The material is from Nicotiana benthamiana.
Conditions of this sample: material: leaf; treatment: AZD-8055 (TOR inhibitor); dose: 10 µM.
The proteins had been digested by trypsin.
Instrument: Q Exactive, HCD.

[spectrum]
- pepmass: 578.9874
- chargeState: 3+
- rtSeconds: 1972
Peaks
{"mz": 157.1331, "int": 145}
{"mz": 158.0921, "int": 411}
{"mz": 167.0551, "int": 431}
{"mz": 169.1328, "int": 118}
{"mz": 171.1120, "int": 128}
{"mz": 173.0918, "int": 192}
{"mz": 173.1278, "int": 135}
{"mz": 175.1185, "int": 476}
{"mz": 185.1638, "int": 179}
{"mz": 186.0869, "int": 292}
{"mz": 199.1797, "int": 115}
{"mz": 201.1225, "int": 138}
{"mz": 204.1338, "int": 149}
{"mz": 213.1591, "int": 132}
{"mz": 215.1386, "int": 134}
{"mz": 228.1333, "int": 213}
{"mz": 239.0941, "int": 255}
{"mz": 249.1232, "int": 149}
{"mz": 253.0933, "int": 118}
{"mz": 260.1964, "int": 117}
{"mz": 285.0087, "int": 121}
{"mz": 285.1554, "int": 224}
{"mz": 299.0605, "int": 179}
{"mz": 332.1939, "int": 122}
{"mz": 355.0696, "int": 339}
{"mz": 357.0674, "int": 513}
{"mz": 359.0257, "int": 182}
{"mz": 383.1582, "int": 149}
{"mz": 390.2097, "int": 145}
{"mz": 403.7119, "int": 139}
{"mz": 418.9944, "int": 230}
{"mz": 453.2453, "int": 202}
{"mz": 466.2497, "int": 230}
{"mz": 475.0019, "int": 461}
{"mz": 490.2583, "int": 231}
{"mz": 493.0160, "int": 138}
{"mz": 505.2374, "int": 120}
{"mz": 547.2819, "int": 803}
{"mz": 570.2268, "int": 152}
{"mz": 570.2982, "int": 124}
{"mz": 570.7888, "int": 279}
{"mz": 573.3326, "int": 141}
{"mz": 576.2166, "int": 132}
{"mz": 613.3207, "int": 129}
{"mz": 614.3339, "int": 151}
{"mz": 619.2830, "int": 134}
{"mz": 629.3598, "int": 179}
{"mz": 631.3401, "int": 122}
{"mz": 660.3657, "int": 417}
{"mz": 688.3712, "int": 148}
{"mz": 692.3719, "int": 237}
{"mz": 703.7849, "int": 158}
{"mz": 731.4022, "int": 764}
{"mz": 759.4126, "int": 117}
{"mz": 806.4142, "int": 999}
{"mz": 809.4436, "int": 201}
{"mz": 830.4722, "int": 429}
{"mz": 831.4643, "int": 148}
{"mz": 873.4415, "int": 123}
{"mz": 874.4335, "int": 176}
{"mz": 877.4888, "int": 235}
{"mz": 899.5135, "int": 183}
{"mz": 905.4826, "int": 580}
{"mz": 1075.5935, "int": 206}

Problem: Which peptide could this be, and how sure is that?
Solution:
- RSSTFLNVVAIGGTGAGK: 99%

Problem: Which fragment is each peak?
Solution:
186.0869  int. GAG
204.1338  y2
228.1333  int. IGG
332.1939  y4
403.7119  b7^2
453.2453  b8^2
490.2583  y6
547.2819  y7
660.3657  y8
692.3719  b6
731.4022  y9
806.4142  b7
830.4722  y10
877.4888  a8
905.4826  b8
1075.5935  b10